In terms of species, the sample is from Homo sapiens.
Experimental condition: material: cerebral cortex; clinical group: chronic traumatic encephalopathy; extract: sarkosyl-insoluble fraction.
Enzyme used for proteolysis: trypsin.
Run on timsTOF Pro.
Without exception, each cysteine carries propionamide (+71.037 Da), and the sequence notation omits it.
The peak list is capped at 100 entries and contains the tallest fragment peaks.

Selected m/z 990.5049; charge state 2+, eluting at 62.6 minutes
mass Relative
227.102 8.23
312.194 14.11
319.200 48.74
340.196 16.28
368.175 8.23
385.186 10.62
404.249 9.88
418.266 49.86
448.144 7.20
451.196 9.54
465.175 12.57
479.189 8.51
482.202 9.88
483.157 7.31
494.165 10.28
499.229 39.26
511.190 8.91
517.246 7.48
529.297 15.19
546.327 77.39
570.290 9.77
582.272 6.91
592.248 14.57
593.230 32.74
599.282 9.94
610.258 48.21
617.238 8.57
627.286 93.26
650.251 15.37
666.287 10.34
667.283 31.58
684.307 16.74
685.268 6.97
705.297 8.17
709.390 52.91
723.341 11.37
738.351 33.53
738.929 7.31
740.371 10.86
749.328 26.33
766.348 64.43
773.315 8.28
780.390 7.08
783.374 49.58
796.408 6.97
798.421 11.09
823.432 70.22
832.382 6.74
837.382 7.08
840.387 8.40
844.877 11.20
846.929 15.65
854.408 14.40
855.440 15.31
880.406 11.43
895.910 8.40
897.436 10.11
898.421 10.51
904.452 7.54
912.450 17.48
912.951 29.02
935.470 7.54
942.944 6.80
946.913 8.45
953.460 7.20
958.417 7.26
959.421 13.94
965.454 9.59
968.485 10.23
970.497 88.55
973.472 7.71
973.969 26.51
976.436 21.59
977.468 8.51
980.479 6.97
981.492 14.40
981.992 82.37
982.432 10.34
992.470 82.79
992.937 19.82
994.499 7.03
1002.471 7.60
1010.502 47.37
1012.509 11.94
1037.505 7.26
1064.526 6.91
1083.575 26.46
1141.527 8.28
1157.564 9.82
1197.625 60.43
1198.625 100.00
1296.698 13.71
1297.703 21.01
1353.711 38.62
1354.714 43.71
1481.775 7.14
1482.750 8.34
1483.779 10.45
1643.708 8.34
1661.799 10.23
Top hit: GVNNNQGVNIFNYQVATK (firm, 99%)
Mods: none
Formula: C86H134N26O28
Mass error: +4.6 ppm
Protein match: Rabankyrin-5 (ANKFY1, Q9P2R3)
Species: Homo sapiens
Neutral mass: 1978.995 Da
Order taken from the database: G1-V2, A16-K18
Peak assignments:
mz,ion
319.200,y_3
385.186,b_4
418.266,y_4
482.202,b_5-NH3
499.229,b_5
529.297,y_5-NH3
546.327,y_5
610.258,b_6-NH3
627.286,b_6
666.287,b_7-H2O
667.283,b_7-NH3
684.307,b_7
709.390,y_6
766.348,b_8-NH3
783.374,b_8
798.421,y_14++
823.432,y_7
846.929,y_15-NH3++
855.440,y_15++
880.406,b_9-NH3
912.450,y_16++
912.951,y_16++ isotope
953.460,y_8-NH3
970.497,y_8
981.492,p-H2O++
981.992,p-NH3++
1010.502,b_10
1083.575,y_9
1157.564,b_11
1197.625,y_10
1296.698,y_11
1297.703,y_11 isotope
1353.711,y_12
1354.714,y_12 isotope
1481.775,y_13
1661.799,b_15